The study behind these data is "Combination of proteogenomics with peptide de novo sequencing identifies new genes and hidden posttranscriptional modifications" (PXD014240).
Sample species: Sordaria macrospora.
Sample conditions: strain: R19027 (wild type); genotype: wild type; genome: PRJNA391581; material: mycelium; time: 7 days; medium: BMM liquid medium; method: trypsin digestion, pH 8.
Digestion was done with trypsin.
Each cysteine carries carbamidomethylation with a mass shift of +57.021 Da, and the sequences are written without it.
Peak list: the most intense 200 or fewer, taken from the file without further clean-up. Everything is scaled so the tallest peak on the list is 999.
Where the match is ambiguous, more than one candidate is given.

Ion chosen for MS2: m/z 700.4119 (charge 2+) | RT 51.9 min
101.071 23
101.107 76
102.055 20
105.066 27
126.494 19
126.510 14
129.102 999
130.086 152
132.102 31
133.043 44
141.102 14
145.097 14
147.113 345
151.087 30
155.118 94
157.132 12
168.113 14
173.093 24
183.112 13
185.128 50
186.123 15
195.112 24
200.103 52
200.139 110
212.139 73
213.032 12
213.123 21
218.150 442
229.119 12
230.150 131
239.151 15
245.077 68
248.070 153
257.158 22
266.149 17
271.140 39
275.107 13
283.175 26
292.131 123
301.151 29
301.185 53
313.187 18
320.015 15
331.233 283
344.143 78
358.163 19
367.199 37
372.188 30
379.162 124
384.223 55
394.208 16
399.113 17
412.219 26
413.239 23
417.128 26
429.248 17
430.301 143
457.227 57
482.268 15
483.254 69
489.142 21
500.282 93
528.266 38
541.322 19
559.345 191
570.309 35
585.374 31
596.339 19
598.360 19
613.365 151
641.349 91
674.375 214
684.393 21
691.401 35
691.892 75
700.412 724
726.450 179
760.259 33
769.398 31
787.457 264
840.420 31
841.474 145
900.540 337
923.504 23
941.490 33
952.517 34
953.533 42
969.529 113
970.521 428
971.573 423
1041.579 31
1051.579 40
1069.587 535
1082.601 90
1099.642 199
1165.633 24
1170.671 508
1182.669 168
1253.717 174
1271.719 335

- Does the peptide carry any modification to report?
  Modifications to report: none.

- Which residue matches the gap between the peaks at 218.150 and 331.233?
  The residue matching the gap of 113.083 is leucine or isoleucine (L/I), residue mass 113.084.

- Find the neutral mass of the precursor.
  Evaluating 2 × (m/z − 1.00728) gives 1398.809 Da.

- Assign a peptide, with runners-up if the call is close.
  KTAQALIDEVLAK
Probability correct: 0.99
Could also be: none found

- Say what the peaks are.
  129.102 is y1-18; 700.412 is precursor(2+); 1069.587 is b10; 1170.671 is y11; 218.150 is y2; 970.521 is b9; 971.573 is y9; 147.113 is y1; 900.540 is y8; 1271.719 is y12; 331.233 is y3; 787.457 is y7; 674.375 is y6; 1099.642 is y10; 559.345 is y5; 726.450 is b7; 1253.717 is b12; 1182.669 is b11; 130.086 is y1-17; 613.365 is b6; 841.474 is b8; 430.301 is y4; 230.150 is b2; 200.139 is y2-18; 500.282 is b5; 1082.601 is y10-17; 344.143 is int(DEV); 101.107 is a1; 691.892 is precursor-17(2+); 212.139 is b2-18; 483.254 is b5-17; 245.077 is int(DE); 457.227 is int(IDEV); 384.223 is int(AQAL); 301.185 is b3; 200.103 is int(AQ); 185.128 is int(AL); 1051.579 is b10-18; 271.140 is int(AQA); 691.401 is precursor-18(2+); 952.517 is b9-18; 585.374 is a6; 372.188 is int(TAQA); 301.151 is int(TAQ); 412.219 is b4-17; 283.175 is b3-18; 173.093 is int(TA); 101.071 is Imm-Q; 413.239 is int(ALID); 213.123 is b2-17; 102.055 is Imm-E; 596.339 is b6-17; 358.163 is int(IDE); 313.187 is int(QAL); 429.248 is b4; 482.268 is b5-18; 145.097 is int(TA-28); 157.132 is int(AL-28); 229.119 is int(ID)

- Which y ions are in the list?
  y1, y2, y3, y4, y5, y6, y7, y8, y9, y10, y11 and y12.